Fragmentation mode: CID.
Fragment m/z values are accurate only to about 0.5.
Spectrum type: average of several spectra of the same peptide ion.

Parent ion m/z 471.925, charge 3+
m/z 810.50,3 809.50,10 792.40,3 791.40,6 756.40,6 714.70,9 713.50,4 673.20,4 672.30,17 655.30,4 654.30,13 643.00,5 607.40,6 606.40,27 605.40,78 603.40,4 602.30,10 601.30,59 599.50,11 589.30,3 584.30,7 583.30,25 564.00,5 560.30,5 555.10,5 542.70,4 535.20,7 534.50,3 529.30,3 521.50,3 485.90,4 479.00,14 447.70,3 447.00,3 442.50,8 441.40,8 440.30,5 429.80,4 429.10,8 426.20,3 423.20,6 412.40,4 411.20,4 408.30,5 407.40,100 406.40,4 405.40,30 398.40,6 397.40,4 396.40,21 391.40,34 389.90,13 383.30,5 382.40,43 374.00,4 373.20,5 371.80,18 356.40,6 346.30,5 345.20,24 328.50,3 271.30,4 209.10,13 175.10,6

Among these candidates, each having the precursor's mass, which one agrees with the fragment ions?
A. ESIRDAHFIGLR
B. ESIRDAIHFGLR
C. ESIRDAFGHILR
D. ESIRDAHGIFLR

A
Ion matches (b and y): 16 for A, 12 for B, 10 for C and 13 for D.

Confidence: 98%
Peak assignments: {"175.10": "y1", "345.20": "y3", "605.40": "y5", "371.80": "y6++", "407.40": "y7++", "599.50": "y10++", "643.00": "y11++", "429.10": "y11+++", "601.30": "b5", "672.30": "b6", "809.50": "b7", "405.40": "b7++", "479.00": "b8++", "440.30": "y4-H2O", "583.30": "b5-H2O", "654.30": "b6-H2O", "791.40": "b7-H2O", "396.40": "b7-H2O++", "602.30": "b5 iso1", "606.40": "y5 iso1", "673.20": "b6 iso1", "810.50": "b7 iso1"}